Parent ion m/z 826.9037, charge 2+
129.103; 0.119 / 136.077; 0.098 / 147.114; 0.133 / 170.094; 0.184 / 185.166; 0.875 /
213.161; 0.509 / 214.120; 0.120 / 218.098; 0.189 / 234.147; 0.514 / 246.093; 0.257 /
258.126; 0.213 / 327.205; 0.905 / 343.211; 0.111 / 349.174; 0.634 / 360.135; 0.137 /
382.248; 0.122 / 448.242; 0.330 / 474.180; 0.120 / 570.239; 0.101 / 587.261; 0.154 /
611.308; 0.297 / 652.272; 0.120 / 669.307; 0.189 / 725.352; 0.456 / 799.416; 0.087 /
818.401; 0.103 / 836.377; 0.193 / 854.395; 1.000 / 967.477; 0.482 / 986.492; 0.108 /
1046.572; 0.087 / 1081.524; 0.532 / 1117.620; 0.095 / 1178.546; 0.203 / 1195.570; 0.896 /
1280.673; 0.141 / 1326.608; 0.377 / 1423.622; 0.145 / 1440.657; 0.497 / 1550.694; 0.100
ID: LVNMNNIENYVDSK (99%)
PTMs: none
Formula: C70H113N19O25S
Share of listed intensity explained: 87%
Bonds covered: 12 of 13
Organism: Homo sapiens
Measured neutral mass: 1651.793 Da
Interpreted peaks:
129.103  y(1)-H2O
136.077  immonium Y
147.114  y(1)
185.166  a(2)
213.161  b(2)
214.120  internal-VN
218.098  internal-NM-CO
234.147  y(2)
246.093  internal-NM
327.205  b(3)
349.174  y(3)
360.135  internal-NMN
448.242  y(4)
474.180  internal-NMNN
611.308  y(5)
669.307  b(6)-NH3
725.352  y(6)
799.416  b(7)
818.401  prec-NH3 2+
836.377  y(7)-H2O
854.395  y(7)
967.477  y(8)
1081.524  y(9)
1178.546  y(10)-NH3
1195.570  y(10)
1326.608  y(11)
1423.622  y(12)-NH3
1440.657  y(12)

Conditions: The specimen is from Homo sapiens. Fragmentation = HCD.